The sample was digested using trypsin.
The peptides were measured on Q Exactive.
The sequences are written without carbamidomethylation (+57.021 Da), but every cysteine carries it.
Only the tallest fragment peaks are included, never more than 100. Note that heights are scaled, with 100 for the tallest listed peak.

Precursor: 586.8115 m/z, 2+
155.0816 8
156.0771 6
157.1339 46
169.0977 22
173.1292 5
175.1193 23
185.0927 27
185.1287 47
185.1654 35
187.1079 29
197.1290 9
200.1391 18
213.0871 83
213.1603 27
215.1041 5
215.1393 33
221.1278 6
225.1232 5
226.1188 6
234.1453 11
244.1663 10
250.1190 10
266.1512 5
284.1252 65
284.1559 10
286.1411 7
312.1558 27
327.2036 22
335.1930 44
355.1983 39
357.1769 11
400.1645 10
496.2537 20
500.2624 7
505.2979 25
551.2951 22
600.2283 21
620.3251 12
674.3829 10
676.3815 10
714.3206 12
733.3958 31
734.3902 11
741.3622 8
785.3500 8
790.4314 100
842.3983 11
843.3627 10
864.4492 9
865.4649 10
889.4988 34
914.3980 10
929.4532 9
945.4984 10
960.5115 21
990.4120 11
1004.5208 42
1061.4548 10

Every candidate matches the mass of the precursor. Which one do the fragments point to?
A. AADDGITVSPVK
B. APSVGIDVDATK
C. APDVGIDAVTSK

Option C. Matched b and y ions stand at 1 for A, 4 for B and 10 for C.

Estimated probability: 99%
Ion assignments: {"790.43": "y(8)", "284.13": "b(3)", "335.19": "y(3)", "1004.52": "y(10)", "889.50": "y(9)", "312.16": "int(PDV)", "505.30": "y(5)", "551.30": "y(11)^2", "169.10": "b(2)", "620.33": "y(6)", "234.15": "y(2)", "357.18": "int(GIDA)", "286.14": "int(GID)"}